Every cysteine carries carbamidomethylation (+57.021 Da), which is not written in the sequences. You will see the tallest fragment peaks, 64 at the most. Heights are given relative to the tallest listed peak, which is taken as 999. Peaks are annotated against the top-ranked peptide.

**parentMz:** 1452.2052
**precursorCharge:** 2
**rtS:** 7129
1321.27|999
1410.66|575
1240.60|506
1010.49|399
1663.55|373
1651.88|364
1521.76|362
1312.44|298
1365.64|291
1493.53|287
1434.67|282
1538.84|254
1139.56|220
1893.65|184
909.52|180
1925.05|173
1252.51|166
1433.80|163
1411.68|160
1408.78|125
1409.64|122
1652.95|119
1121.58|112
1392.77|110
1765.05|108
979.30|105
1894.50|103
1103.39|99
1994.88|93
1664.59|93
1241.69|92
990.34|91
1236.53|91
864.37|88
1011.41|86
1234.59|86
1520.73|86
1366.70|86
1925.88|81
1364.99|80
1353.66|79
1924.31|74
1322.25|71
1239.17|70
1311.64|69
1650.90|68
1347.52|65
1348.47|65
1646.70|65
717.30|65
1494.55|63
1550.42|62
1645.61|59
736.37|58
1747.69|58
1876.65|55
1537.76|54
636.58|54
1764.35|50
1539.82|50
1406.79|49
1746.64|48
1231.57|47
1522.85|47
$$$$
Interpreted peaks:
| m/z | ion |
|---|---|
| 636.58 | y6+ |
| 909.52 | y9+ +GTD |
| 1010.49 | y10+ +T |
| 1240.60 | y12+ +TE |
| 1353.66 | y13+ +L |
| 1410.66 | y14+ +G |
| 1538.84 | y15+ +Q |
| 1651.88 | y16+ +I |
| 1765.05 | y17+ +I |
| 1925.05 | y18+ +C |
| 1321.27 | y24++ |
| 736.37 | b6+ |
| 864.37 | b7+ +Q |
| 979.30 | b8+ +D |
| 1252.51 | b10+ +CI |
| 1365.64 | b11+ +I |
| 1493.53 | b12+ +Q |
| 1663.55 | b14+ +GL |
| 1893.65 | b16+ +TE |
| 1994.88 | b17+ +T |
| 1392.77 | y14-H2O+ |
| 1520.73 | y15-H2O+ |
| 1521.76 | y15-NH3+ |
| 1234.59 | b10-H2O+ |
| 1347.52 | b11-H2O+ |
| 1645.61 | b14-H2O+ |
| 1646.70 | b14-NH3+ |
| 1746.64 | b15-H2O+ |
| 1747.69 | b15-NH3+ |
| 1876.65 | b16-NH3+ |
| 1121.58 | y11-H2O+ or b9-H2O+ |
| 1139.56 | y11+ or b9+ |
| 1011.41 | y10+ iso1 |
| 1241.69 | y12+ iso1 |
| 1366.70 | b11+ iso1 |
| 1411.68 | y14+ iso1 |
| 1494.55 | b12+ iso1 |
| 1522.85 | y15-NH3+ iso1 |
| 1539.82 | y15+ iso1 |
| 1652.95 | y16+ iso1 |
| 1664.59 | b14+ iso1 |
| 1894.50 | b16+ iso1 |
| 1925.88 | y18+ iso1 |
Candidates, best first:
1. FDPTQFQDCIIQGLTETGTDLEAVAK(+6.02): firm
Modified residues: a heavy SILAC label on K26; Calculated monoisotopic mass: 2902.4002 Da; Intensity explained: 78%; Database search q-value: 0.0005; Protein: eIF5-mimic protein 2 (Bzw1, Q9CQC6); Order not fixed by the main ion series: F1-D2, P3-F6, T15-E16, G18-D20, L21-K26

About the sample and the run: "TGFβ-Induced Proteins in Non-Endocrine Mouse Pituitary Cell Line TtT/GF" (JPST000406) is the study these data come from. Species of origin: Mus musculus. TtT/GF cells SILAC-labelled (light Arg/Lys vs 13C6 Arg/Lys); vehicle (light) mixed with TGFβ or SB431542 (heavy) samples; proteins fractionated into about 24 fractions; LC-MS/MS on LTQ Orbitrap. Conditions of this sample: strain: TtT/GF; material: cultured cells; silac mix: vehicle (light) and SB431542 TGFβ receptor I inhibitor (heavy); fraction: fraction 1. Proteins were proteolysed with trypsin. Analysis was carried out on LTQ Orbitrap. The fragment scans are low resolution (about ±0.5 m/z).